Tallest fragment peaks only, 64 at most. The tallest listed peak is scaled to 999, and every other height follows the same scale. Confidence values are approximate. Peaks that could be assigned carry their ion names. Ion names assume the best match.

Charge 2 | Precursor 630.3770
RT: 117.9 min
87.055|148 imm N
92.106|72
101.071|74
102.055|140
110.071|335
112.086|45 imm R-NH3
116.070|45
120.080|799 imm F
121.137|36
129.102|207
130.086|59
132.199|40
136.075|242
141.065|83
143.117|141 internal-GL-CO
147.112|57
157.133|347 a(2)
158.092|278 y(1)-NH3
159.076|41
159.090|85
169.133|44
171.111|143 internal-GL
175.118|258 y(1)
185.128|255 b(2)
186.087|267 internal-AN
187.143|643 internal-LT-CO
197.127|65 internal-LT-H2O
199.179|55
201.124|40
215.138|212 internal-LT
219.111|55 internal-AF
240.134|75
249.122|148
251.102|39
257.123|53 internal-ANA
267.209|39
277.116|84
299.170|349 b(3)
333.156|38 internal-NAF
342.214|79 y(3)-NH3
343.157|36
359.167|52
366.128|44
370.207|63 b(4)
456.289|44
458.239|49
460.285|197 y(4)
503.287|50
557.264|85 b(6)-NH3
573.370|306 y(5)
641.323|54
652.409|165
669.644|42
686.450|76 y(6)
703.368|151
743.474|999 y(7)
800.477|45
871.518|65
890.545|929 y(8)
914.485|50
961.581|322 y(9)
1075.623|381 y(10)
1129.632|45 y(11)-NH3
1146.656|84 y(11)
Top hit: LANAFGLLTLAR [confident]
Calculated mass: 1258.7398 Da | Matched intensity: 73% | Backbone bonds with an ion: 9 of 11 | From protein: Major facilitator superfamily (MFS) profile domain-containing protein (MEDL_10388, A0A8S3QJC6) | Position in protein: 580-591 | Measured neutral mass: 1258.739 Da | Stretches of unproven order: T9-A11

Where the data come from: Biological source: Mytilus edulis. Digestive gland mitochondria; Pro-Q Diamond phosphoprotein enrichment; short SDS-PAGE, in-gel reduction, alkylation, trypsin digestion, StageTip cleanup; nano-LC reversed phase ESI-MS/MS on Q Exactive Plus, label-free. Experimental condition: material: digestive gland mitochondria; extract: phosphoprotein enrichment; treatment: hypoxia-reoxygenation (10 min anoxia, 15 min reoxygenation). Protein digestion was performed with trypsin.